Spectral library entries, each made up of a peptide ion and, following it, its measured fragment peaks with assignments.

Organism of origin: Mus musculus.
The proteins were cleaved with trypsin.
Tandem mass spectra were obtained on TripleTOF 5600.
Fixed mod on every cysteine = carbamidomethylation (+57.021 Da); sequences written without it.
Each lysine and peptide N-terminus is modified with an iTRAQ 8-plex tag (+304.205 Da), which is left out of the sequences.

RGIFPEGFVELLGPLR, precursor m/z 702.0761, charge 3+
(110.070,33%) (143.099,29%) (145.103,56%) (147.111,39%) (155.084,39%) (160.084,50%) (173.126,28%) (183.152,35%) (201.182,61%) (203.180,39%)
(219.191,46%) (227.103,28%) (261.160,33%) (305.195,22%) (320.154,24%) (323.222,44%) (368.235,22%) [y3-NH3] (399.207,28%) (404.289,44%) (418.291,78%)
(442.272,38%) [y4] (444.272,22%) (451.320,44%) (480.254,22%) (487.315,24%) (489.306,28%) (496.268,22%) (497.260,29%) (513.279,36%) (529.274,22%)
(531.303,28%) [b7(2+)] (548.384,24%) (555.367,28%) [y5] (562.344,28%) (565.381,24%) (603.432,22%) [a3] (612.369,44%) (661.416,22%) (668.433,22%) [y6] (682.411,22%)
(683.320,28%) (719.383,24%) (719.507,18%) (750.484,22%) (756.430,18%) (773.467,18%) (774.452,45%) (778.497,35%) [b4] (797.486,67%) [y7] (805.429,29%)
(883.974,20%) (896.570,32%) [y8] (905.542,17%) (915.504,17%) (925.441,18%) (965.476,17%) (1004.610,17%) (1033.612,17%) [a7] (1061.602,33%) [b7] (1062.623,22%)
(1074.557,33%) (1100.627,33%) [y10] (1101.672,22%) (1109.638,100%) (1181.691,18%) (1208.658,22%) [b8] (1222.748,29%) (1229.689,39%) [y11] (1307.530,11%) (1309.734,20%) [y12-NH3]
(1311.653,11%) (1326.763,22%) [y12] (1408.784,11%) [a10] (1436.759,13%) [b10] (1521.872,22%)
Assignment confidence: 99%

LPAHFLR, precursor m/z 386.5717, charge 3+
(102.081,3%) (110.069,100%) [imm H] (110.084,4%) (112.086,4%) [imm R-NH3] (130.097,4%) (132.079,3%) (136.081,5%) (139.086,4%) (141.089,5%) (141.100,15%)
(143.103,17%) (145.097,11%) (145.109,9%) (147.107,12%) (149.115,3%) (152.609,3%) (157.131,4%) (158.090,8%) [y1-NH3] (159.101,7%) (160.087,18%)
(161.107,4%) (161.117,3%) (162.094,7%) (163.113,4%) (166.057,6%) (174.131,3%) (175.116,28%) [y1] (181.105,5%) (185.125,3%) (186.148,3%)
(188.150,5%) (190.152,6%) (192.074,7%) (201.183,16%) (203.182,3%) (205.188,3%) (209.102,17%) [internal-AH] (212.118,3%) (219.193,6%) (233.162,15%)
(257.138,15%) [internal-HF-CO] (261.157,5%) (271.175,9%) [y2-NH3] (285.134,19%) [internal-HF] (288.205,11%) [y2] (294.690,6%) (303.197,2%) (304.223,16%) (305.206,14%) (305.208,41%)
(306.153,12%) (311.217,7%) (313.132,2%) (323.220,4%) (327.180,2%) (338.151,3%) (352.211,2%) (356.172,15%) [internal-AHF] (362.191,2%) (380.204,6%)
(380.222,3%) (384.167,4%) (390.299,8%) [a1] (398.223,4%) (400.228,2%) (400.245,4%) (416.235,2%) (417.289,5%) (418.248,8%) [y3-NH3] (418.292,54%) [b1]
(419.311,2%) (425.230,3%) (434.248,4%) (435.272,44%) [y3] (451.311,6%) (451.333,2%) (453.227,5%) [internal-PAHF] (469.250,3%) (497.251,2%) (505.288,6%)
(515.350,3%) [b2] (537.295,4%) (555.307,8%) [y4-NH3] (558.400,2%) [a3] (566.325,2%) (572.327,43%) [y4] (572.366,2%) (573.350,3%) (586.380,6%) [b3] (588.376,4%)
(600.380,3%) (626.351,2%) [y5-NH3] (643.370,36%) [y5] (644.384,3%) (653.354,2%) (723.398,4%) [y6-NH3] (740.424,23%) [y6] (740.448,5%) (771.503,3%) (853.493,3%)
Assignment confidence: 99%

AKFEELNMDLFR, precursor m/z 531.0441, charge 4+
(102.054,9%) [imm E] (103.053,14%) (104.051,7%) [imm M] (139.085,6%) (141.095,20%) (143.102,29%) (145.100,21%) (145.108,13%) (147.108,16%) (153.064,4%)
(158.091,17%) [y1-NH3] (159.102,7%) (161.108,6%) (163.110,9%) (170.093,9%) (175.118,55%) [y1] (183.111,7%) (188.149,6%) (190.097,19%) (197.129,8%)
(201.069,4%) (201.123,13%) [internal-DL-CO] (201.182,48%) (203.182,24%) (205.189,8%) (215.137,6%) (218.096,7%) [internal-NM-CO] (219.193,27%) (221.193,10%) (228.132,6%) [internal-LN]
(229.063,11%) (229.117,7%) [internal-DL] (233.164,13%) [internal-LF-CO] (241.081,11%) [internal-EE-H2O] (246.090,12%) [internal-NM] (247.074,13%) [internal-MD] (249.124,12%) [internal-FE-CO] (259.093,10%) [internal-EE] (261.158,5%) [internal-LF] (266.148,5%)
(277.117,12%) [internal-FE] (304.227,14%) (305.160,24%) [y2-NH3] (305.209,32%) (305.210,32%) [cleaved tag] (322.187,27%) [y2] (327.066,5%) (342.148,5%) (344.091,6%) (348.250,9%) [a1]
(360.158,8%) [internal-MDL] (361.117,11%) [internal-NMD] (375.245,5%) (375.263,6%) (376.247,74%) [b1] (377.245,5%) (388.288,9%) (393.275,22%) (400.232,5%) (404.274,11%)
(406.161,5%) [internal-FEE] (418.246,9%) [y3-NH3] (435.272,100%) [y3] (457.173,6%) (461.299,11%) (474.205,5%) [internal-LNMD] (487.317,6%) (504.342,11%) (533.272,7%) [y4-NH3] (550.299,72%) [y4]
(580.375,5%) [internal-KF] (590.362,7%) (608.379,10%) (623.414,7%) (633.398,6%) (666.452,5%) (681.341,52%) [y5] (691.322,5%) (778.359,30%) [y6-NH3] (780.457,16%)
(780.550,15%) [a2] (795.382,64%) [y6] (795.403,9%) (806.354,11%) (808.547,85%) [b2] (866.483,6%) (881.502,8%) (891.445,13%) [y7-NH3] (908.472,19%) [y7] (909.503,15%)
(927.620,20%) [a3] (955.615,30%) [b3] (1020.489,9%) [y8-NH3] (1037.522,8%) [y8] (1056.663,10%) [a4] (1071.609,5%) (1084.652,40%) [b4] (1185.707,12%) [a5] (1213.698,38%) [b5] (1440.832,8%) [b7]
Assignment confidence: 99%

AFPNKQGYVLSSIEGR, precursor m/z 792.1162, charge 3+
(136.076,12%) [imm Y] (141.092,13%) (141.102,10%) (143.100,46%) (145.108,36%) (147.110,23%) (158.084,11%) (159.100,12%) (160.089,39%) (160.109,11%)
(161.111,18%) (162.094,14%) (170.101,10%) (175.119,28%) [y1] (187.117,10%) (201.182,87%) (203.189,23%) (219.191,45%) (221.199,19%) (227.107,10%)
(229.125,10%) [y4-NH3(2+)] (232.141,37%) [y2] (304.223,14%) (305.210,17%) [cleaved tag] (315.145,8%) (320.162,7%) [internal-GYV] (321.197,11%) (323.219,8%) (348.245,11%) (361.184,16%) [y3]
(375.247,11%) (376.247,100%) [b1] (376.271,9%) (400.217,7%) (403.204,10%) (418.294,10%) (426.221,10%) (442.265,15%) (451.308,18%) (474.267,17%) [y4]
(495.313,27%) (495.335,15%) (523.319,55%) [b2] (524.307,13%) (533.319,9%) (548.372,8%) (561.299,7%) [y5] (563.275,7%) (576.312,9%) (631.318,7%)
(644.346,7%) (648.320,34%) [y6] (648.343,28%) (671.343,8%) (706.357,10%) (707.404,7%) (734.422,8%) [b4] (735.402,11%) (743.928,7%) (749.421,8%) [b8-NH3(2+)]
(761.402,16%) (761.422,20%) [y7] (761.448,8%) (762.384,10%) (763.407,10%) (764.470,8%) (801.403,11%) (821.428,8%) (831.417,7%) (834.447,7%)
(843.438,7%) (860.480,25%) [y8] (860.511,7%) (861.516,10%) (926.513,11%) [y14(2+)] (926.539,11%) (927.493,8%) (1023.549,21%) [y9] (1035.580,18%) (1036.062,13%)
(1076.585,12%) (1080.559,44%) [y10] (1080.590,42%) (1091.572,8%) (1107.130,10%) (1115.609,9%) (1116.133,14%) (1166.613,7%) (1166.700,8%) [b5] (1190.625,10%) [y11-H2O]
(1191.593,17%) [y11-NH3] (1208.652,15%) (1209.637,8%) (1210.615,15%) (1218.600,14%) (1294.772,11%) [b6] (1337.691,9%) (1351.790,13%) [b7] (1613.922,7%) [b9] (1999.099,20%) [y15]
Assignment confidence: 99%

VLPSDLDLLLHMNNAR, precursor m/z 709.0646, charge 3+
(110.068,13%) (110.075,18%) (141.098,7%) (143.106,11%) (145.099,10%) (145.112,6%) (147.108,7%) (158.094,8%) [y1-NH3] (166.061,6%) (175.118,8%) [y1]
(193.109,7%) (199.181,6%) (201.125,9%) (201.175,6%) (201.187,16%) (219.195,11%) (227.172,6%) (229.091,6%) (229.129,7%) [y2-NH3] (234.126,7%)
(246.156,8%) [y2] (251.151,6%) [internal-LH] (269.108,13%) [internal-HM] (282.117,6%) (300.117,22%) [internal-PSD] (300.135,10%) (304.228,10%) (305.211,13%) [cleaved tag] (342.209,7%) (343.180,10%)
(344.157,6%) (360.136,6%) [internal-MNN] (364.251,6%) (365.146,8%) (376.290,12%) [a1] (382.191,6%) [internal-LHM] (383.156,6%) (385.211,6%) (404.280,98%) [b1] (405.292,8%)
(406.237,6%) (413.207,8%) (418.294,7%) (440.192,8%) (451.324,8%) (457.211,7%) [y4-NH3] (474.241,20%) [y4] (474.256,9%) (482.229,5%) (489.369,9%) [a2]
(489.388,6%) (510.213,6%) (517.370,100%) [b2] (520.355,7%) (528.223,18%) (528.247,35%) (571.232,6%) (588.264,8%) [y5-NH3] (605.285,67%) [y5] (606.263,7%)
(606.320,6%) (623.309,6%) (641.321,16%) (725.329,18%) [y6-NH3] (726.420,6%) (742.333,10%) (742.337,74%) [y6] (742.358,14%) (742.364,17%) (747.455,6%)
(748.448,10%) (749.479,10%) (754.412,7%) (816.464,17%) [b5] (816.502,10%) (817.485,10%) (825.447,7%) (838.419,6%) (848.552,6%) (855.410,22%)
(855.437,48%) [y7] (855.466,13%) (900.590,5%) (929.546,6%) [b6] (968.482,6%) (968.517,30%) [y8] (968.554,13%) (1035.580,9%) (1037.589,11%) (1044.572,31%)
(1044.597,31%) [b7] (1044.621,36%) (1081.608,20%) [y9] (1082.575,10%) (1129.699,6%) (1157.675,16%) [b8] (1196.663,6%) (1197.618,7%) (1309.730,10%) [y11] (1608.817,11%) [y14]
Assignment confidence: 99%

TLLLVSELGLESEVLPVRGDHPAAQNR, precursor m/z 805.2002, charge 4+
(110.071,17%) [imm H] (143.121,12%) (158.095,10%) [y1-NH3] (160.087,17%) (161.113,10%) (162.091,10%) (169.096,12%) [internal-PA] (171.062,14%) (171.109,10%) (175.118,17%) [y1]
(197.131,10%) (199.074,17%) (201.181,23%) (203.181,10%) (213.086,10%) (215.140,10%) (219.194,17%) (305.212,8%) [cleaved tag] (316.157,12%) (323.220,8%)
(328.129,9%) (335.211,7%) (340.177,10%) (342.170,7%) (362.248,8%) (369.165,9%) (373.259,10%) (387.249,8%) (388.258,22%) (394.264,7%)
(406.256,18%) [b1] (410.192,8%) (418.303,8%) (420.240,10%) (440.289,12%) (488.266,12%) [y4] (491.350,8%) [a2] (501.335,23%) [b2-H2O] (518.351,10%) (519.343,63%) [b2]
(525.282,10%) [internal-PVRGD] (527.240,9%) (530.287,8%) (552.365,7%) (559.305,9%) [y5] (591.314,10%) (604.413,10%) (604.440,17%) [a3] (611.310,7%) (629.313,8%)
(631.420,21%) (632.400,10%) (632.428,99%) [b3] (633.449,10%) (656.347,36%) [y6] (659.351,13%) [y12(2+)] (662.338,10%) [internal-PVRGDH] (681.372,8%) (715.885,10%) [y13(2+)] (731.434,8%)
(745.511,100%) [b4] (745.549,10%) (758.411,8%) (772.461,7%) (775.416,13%) (793.405,75%) [y7] (793.435,17%) (802.451,7%) (844.549,8%) (844.582,28%) [b5]
(851.408,7%) (873.456,20%) [y16(2+)] (913.602,19%) [b6-H2O] (928.989,9%) [y17-H2O(2+)] (931.604,20%) [b6] (937.973,17%) [y17(2+)] (938.503,8%) (953.513,19%) (965.447,8%) [y9] (994.519,15%) [y18(2+)]
(1023.039,23%) [y19(2+)] (1042.653,27%) [b7-H2O] (1060.639,20%) [b7] (1060.679,12%) (1079.559,12%) [y20(2+)] (1082.563,21%) (1090.551,9%) (1160.617,8%) (1187.614,9%) [y22(2+)] (1230.756,24%) [b9]
(1252.668,20%) (1253.652,7%) (1253.711,14%) (1257.641,10%) (1299.656,8%) [y12-H2O] (1300.633,20%) [y12-NH3] (1529.831,23%) [y14] (1658.879,15%) [y15] (2027.054,14%) [y19-H2O] (2286.150,14%)
Assignment confidence: 99%